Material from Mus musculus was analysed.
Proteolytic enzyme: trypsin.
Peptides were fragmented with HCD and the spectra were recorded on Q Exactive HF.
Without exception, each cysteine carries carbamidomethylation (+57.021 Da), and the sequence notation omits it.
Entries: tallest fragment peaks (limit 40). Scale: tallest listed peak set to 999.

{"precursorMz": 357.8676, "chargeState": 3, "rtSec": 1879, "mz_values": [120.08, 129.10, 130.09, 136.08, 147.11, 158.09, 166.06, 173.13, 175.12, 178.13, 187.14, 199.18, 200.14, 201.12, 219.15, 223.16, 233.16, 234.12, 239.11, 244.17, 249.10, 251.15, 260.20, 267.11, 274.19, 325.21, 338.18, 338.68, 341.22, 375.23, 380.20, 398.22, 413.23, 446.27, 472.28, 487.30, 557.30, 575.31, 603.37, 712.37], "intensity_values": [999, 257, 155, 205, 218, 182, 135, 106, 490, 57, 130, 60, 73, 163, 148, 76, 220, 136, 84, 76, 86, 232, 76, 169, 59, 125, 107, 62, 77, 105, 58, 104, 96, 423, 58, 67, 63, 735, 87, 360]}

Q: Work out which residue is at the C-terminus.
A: Arginine (R).

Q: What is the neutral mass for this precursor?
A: 1070.581 Da, found by subtracting 1.00728 from the m/z and multiplying the difference by 3.

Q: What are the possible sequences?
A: VFLHEATVR
Estimated probability: 99%
Also possible: none

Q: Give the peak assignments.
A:
mz,ion
120.08,imm F
158.09,y1-17
173.13,int. TV-28
175.12,y1
201.12,int. TV
219.15,a2
223.16,int. LH-28
239.11,int. HE-28
249.10,int. HE-18
251.15,int. LH
267.11,int. HE
274.19,y2
375.23,y3
398.22,int. FLH
413.23,y7^2+
446.27,y4
557.30,y5-18
575.31,y5
712.37,y6